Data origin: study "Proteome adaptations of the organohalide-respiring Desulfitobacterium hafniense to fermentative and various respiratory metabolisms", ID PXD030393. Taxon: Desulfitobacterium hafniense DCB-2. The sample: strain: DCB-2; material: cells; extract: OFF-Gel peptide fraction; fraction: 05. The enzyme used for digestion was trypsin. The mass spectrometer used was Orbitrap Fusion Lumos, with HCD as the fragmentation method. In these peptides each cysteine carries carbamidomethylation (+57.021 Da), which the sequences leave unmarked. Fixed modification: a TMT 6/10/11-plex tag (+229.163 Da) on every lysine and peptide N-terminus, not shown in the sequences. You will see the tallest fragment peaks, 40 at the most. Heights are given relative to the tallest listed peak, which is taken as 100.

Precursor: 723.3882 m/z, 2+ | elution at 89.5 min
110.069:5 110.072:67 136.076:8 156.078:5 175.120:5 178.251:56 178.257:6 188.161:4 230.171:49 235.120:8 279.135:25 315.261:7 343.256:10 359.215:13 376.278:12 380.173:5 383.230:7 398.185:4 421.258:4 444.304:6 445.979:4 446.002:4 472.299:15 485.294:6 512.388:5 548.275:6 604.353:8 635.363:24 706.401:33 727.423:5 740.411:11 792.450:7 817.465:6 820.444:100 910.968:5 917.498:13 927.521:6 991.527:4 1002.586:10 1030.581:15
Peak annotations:
- H immonium, 110.07
- Y immonium, 136.08
- cleaved tag, 230.17
- int HP, 235.12
- y(2), 279.14
- b(1), 359.22
- y(3)-H2O, 398.19
- a(2), 444.30
- b(2), 472.30
- b(3), 635.36
- b(4), 706.40
- a(5), 792.45
- b(5), 820.44
- b(6), 917.50
- a(7), 1002.59
- b(7), 1030.58
Match: ELYANPLHPY
Chance of being right: 99%
PTMs: only the fixed ones | Elemental formula: C66[13C]4H101N14[15N]O18 | Explained intensity: 67% | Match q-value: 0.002 | Source protein: Oligopeptide/dipeptide ABC transporter, ATPase subunit (Dhaf_0457, B8G201) | Protein's organism: Desulfitobacterium hafniense | Observed mass: 1444.762 Da